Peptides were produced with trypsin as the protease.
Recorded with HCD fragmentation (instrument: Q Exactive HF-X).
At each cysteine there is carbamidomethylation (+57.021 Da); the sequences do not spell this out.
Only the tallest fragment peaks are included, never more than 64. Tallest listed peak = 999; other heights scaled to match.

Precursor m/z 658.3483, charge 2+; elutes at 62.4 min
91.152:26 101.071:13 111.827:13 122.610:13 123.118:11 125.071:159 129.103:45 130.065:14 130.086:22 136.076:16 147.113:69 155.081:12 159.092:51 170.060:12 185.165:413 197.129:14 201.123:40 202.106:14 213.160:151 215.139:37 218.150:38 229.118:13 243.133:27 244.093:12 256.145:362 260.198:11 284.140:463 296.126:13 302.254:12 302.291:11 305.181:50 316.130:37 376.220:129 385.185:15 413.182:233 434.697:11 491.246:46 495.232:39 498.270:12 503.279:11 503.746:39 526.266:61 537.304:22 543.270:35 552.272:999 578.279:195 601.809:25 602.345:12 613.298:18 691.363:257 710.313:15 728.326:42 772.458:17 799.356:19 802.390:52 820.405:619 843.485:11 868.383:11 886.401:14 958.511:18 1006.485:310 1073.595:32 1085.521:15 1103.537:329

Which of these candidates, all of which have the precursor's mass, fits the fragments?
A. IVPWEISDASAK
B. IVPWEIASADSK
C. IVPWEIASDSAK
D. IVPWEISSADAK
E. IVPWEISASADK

Candidate A.

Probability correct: 0.99
Assignments: 129.10 -> y1-H2O+, 130.09 -> y1-NH3+, 147.11 -> y1+, 159.09 -> immonium W, 185.17 -> a2+, 197.13 -> VP internal, 201.12 -> y2-NH3+, 213.16 -> b2+, 215.14 -> EI-CO internal, 218.15 -> y2+, 243.13 -> EI internal, 256.15 -> PW-CO internal, 284.14 -> PW internal, 305.18 -> y3+, 316.13 -> WE internal, 376.22 -> y4+, 413.18 -> PWE internal, 491.25 -> y5+, 495.23 -> y9-NH3++, 503.75 -> y9++, 526.27 -> PWEI internal, 543.27 -> y10-H2O++, 552.27 -> y10++, 578.28 -> y6+, 601.81 -> y11++, 613.30 -> PWEIS internal, 691.36 -> y7+, 728.33 -> PWEISD internal, 802.39 -> y8-H2O+, 820.41 -> y8+, 1006.49 -> y9+, 1085.52 -> y10-H2O+, 1103.54 -> y10+